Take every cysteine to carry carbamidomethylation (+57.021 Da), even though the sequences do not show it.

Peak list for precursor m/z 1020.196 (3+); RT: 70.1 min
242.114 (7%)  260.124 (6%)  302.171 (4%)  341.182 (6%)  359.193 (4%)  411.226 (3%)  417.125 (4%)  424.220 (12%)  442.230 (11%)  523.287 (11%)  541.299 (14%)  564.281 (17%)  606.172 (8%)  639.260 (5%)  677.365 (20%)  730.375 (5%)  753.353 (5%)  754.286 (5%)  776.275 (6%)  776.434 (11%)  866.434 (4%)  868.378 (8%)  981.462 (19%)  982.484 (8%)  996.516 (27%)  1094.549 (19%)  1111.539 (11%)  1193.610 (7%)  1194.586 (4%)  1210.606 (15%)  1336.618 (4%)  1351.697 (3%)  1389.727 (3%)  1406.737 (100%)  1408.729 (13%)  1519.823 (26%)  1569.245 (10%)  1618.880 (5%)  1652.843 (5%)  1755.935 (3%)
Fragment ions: {"y5": 564.281, "y6 +I": 677.365, "y7 +V": 776.434, "y9 +GY": 996.516, "y10 +D": 1111.539, "y11 +V": 1210.606, "y13 +PV": 1406.737, "y14 +I": 1519.823, "y15 +V": 1618.880, "y16 +H": 1755.935, "b3 +SLT": 302.171, "b4 +G": 359.193, "b17": 1652.843, "y13-NH3": 1389.727, "b4-H2O": 341.182, "b5-H2O": 442.230, "b6-H2O": 541.299, "int TGT-H2O": 242.114, "int TGT": 260.124, "int PVVD": 411.226}
Assignment: SLTGTVIDSGDGVTHVIPVVDGYVIGSCIK
How sure: 0.90
PTMs: only the fixed ones
Matched intensity: 65%
Bonds covered: 12 of 29
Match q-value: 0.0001
Source protein: Prolyl oligopeptidase (S09 family) (A0A3Q0KVF2)
Organism: Schistosoma mansoni
Observed mass: 3057.566 Da
Residues the ladder does not order: S1-T3, T5-T14, P18-V19, G22-Y23, G26-K30

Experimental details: Source species: Schistosoma mansoni. Digested with trypsin.